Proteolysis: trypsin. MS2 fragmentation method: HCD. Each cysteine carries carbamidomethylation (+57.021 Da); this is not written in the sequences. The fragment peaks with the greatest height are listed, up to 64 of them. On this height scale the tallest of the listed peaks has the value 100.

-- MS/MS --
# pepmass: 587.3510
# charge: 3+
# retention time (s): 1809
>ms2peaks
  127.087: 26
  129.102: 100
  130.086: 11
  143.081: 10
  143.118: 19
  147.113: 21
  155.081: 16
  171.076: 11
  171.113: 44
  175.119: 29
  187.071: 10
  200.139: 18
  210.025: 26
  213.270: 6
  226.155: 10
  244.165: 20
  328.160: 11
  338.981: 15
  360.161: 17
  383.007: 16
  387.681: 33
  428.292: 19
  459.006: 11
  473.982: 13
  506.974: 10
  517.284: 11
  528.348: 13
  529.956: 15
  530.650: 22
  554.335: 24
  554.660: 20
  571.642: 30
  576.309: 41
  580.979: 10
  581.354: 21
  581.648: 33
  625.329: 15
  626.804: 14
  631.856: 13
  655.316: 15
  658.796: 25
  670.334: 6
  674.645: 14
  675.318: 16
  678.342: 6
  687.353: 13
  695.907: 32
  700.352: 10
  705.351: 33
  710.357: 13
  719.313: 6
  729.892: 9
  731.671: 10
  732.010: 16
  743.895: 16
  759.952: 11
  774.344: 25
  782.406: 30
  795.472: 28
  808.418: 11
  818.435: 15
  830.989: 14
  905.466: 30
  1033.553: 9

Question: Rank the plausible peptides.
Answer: VAAKKTKKSLESINSR, probability 0.99

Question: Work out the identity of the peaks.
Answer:
* 171.113 = b2
* 576.309 = y5
* 705.351 = y6
* 695.907 = y12^2+
* 905.466 = y8
* 175.119 = y1
* 795.472 = y14^2+
* 530.650 = y14^3+
* 143.118 = a2
* 428.292 = b8^2+
* 818.435 = y7
* 830.989 = y15^2+
* 528.348 = b10^2+
* 631.856 = y11^2+
* 517.284 = y9^2+
* 759.952 = y13^2+
* 1033.553 = y9